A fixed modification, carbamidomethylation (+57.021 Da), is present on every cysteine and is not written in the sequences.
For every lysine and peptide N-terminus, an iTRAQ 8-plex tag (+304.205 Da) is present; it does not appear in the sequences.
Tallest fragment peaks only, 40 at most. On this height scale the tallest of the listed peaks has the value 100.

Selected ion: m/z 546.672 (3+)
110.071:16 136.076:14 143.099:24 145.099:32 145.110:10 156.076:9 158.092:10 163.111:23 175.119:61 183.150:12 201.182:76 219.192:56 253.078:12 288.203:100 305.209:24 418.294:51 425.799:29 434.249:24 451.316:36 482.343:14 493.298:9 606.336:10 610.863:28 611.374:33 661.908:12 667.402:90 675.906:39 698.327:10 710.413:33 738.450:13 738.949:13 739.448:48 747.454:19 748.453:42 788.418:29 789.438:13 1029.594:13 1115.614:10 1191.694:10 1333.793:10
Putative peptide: LKLEEEIR - 80%; alternatively LKIEEEIR - 15%
Precursor neutral mass: 1636.994 Da
Peaks accounted for, assuming the first: 175.119 (y1); 288.203 (y2); 788.418 (y6); 610.863 (y7(2+)); 418.294 (b1); 425.799 (b2(2+)); 482.343 (b3(2+)); 675.906 (b6(2+)); 158.092 (y1-NH3); 1333.793 (b6-NH3); 667.402 (b6-NH3(2+))

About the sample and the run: Organism(s): Penaeus vannamei. Sample conditions: material: hepatopancreas; treatment: white spot syndrome virus infection; time: 12 h post infection. The sample was digested using trypsin. Instrument = Q Exactive HF.